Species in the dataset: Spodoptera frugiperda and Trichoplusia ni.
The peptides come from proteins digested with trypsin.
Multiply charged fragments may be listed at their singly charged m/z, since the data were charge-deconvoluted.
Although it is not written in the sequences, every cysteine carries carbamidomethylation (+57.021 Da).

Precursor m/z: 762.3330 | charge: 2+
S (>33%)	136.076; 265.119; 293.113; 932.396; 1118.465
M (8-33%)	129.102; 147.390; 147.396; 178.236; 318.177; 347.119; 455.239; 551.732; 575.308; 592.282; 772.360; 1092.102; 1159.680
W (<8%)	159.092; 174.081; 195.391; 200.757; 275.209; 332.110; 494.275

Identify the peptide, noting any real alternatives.
YEIWCSTEHGNK (0.99)

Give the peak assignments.
129.10: y1-H2O | 136.08: imm. Y | 159.09: imm. W | 265.12: a2 | 293.11: b2 | 318.18: y3 | 347.12: int(WC) | 455.24: y4 | 592.28: b4 | 772.36: y7 | 932.40: y8 | 1118.47: y9

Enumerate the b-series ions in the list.
b2 and b4.

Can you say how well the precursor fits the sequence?
By calculation the m/z is 762.3328, which means an error of +0.2 ppm.

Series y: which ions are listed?
y3, y4, y7, y8 and y9.

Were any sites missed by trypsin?
No missed sites.